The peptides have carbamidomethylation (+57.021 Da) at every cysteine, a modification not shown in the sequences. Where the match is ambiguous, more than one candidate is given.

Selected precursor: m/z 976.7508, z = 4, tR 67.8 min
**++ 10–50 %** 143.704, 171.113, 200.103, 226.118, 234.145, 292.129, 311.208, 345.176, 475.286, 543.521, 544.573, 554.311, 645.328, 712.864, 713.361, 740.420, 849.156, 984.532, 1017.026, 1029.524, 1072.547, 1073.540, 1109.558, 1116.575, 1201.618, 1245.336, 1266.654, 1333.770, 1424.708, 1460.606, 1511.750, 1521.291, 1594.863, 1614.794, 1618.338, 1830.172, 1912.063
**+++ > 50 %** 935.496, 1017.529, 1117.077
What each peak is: 234.145 (y2); 475.286 (y4); 740.420 (y13++); 1594.863 (y14); 935.496 (y16++); 1017.026 (y17++); 1116.575 (y19++); 1201.618 (y21++); 984.532 (b10); 345.176 (y3-NH3); 1072.547 (y18-NH3++); 226.118 (b3-H2O); 1017.529 (y17++ M+1)
Match: VGSLGWANKAQNFEAVAQYQFDFGLRPSLAYLQSK (very likely)
Explained intensity: 37%
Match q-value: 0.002
Taxon: Escherichia coli

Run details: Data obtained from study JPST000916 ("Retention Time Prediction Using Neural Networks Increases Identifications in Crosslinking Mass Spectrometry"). Source species: Escherichia coli. The protease here was trypsin. For these measurements the instrument was Q Exactive.